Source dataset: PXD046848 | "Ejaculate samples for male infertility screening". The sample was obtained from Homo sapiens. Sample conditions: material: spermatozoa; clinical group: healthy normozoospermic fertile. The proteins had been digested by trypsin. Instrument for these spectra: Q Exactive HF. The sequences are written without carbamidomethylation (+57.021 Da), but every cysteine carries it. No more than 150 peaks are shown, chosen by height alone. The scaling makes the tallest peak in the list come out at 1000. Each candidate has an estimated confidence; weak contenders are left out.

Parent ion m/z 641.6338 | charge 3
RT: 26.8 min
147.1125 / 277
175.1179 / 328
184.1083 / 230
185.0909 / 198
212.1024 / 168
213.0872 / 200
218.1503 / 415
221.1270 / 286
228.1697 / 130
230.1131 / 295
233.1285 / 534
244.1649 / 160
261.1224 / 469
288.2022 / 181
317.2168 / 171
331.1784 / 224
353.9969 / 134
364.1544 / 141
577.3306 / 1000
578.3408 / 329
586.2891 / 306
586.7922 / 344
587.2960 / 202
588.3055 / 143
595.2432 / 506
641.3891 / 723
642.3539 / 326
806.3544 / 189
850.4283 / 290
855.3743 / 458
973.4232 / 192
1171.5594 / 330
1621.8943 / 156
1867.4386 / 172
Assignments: 577.3306 y_5; 595.2432 internal PSHSAD; 218.1503 y_2; 586.7922 y_11²⁺ iso1; 586.2891 y_11²⁺; 230.1131 b_3; 850.4283 y_8; 147.1125 y_1; 587.2960 y_11²⁺ iso2; 317.2168 y_3; 212.1024 b_3-H2O
Interpretation: AGTFDPYPSHSADPYVAK, probability 90%
Chemical formula: C88H123N21O28
Theoretical neutral mass: 1921.8846 Da
Precursor error: -2.6 ppm
Explained intensity: 39%
Bond coverage: 7 of 17
Source protein: Cilia-and flagella-associated protein 96 (CFAP96, A7E2U8)
Species: Homo sapiens
Neutral mass: 1921.880 Da
Residues whose order the peaks leave open: A1-T3, F4-Y7, P8-H10, S11-D13, P14-Y15